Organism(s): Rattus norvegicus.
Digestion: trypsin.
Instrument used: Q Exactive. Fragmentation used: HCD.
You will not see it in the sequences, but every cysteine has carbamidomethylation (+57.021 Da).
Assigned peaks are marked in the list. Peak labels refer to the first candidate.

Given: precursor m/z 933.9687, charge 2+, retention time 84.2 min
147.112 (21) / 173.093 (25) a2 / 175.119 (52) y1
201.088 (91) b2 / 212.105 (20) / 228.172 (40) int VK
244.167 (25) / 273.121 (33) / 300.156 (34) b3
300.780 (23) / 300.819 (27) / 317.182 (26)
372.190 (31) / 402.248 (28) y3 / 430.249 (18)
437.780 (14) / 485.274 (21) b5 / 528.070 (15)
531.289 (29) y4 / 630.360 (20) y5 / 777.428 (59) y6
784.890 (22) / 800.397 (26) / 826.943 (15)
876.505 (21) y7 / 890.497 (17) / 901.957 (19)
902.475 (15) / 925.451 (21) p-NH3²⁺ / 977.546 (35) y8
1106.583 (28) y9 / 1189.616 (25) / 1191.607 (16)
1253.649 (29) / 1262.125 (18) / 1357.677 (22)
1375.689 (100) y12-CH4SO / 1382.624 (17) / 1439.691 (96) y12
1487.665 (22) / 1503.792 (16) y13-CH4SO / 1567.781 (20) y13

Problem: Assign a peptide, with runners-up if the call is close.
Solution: EAVKGEM[+15.9949]ETVFVENLR
Posterior probability: 99%
Next best: -

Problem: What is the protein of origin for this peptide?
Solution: Putative hydroxypyruvate isomerase (Hyi, F1LZJ4), residues 119 to 134 (other genes whose proteins hold it: 1).

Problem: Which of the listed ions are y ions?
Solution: y1, y3, y4, y5, y6, y7, y8, y9, y12 and y13.

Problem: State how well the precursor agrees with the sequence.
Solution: m/z calculated: 933.9669. Resulting error: +1.9 ppm.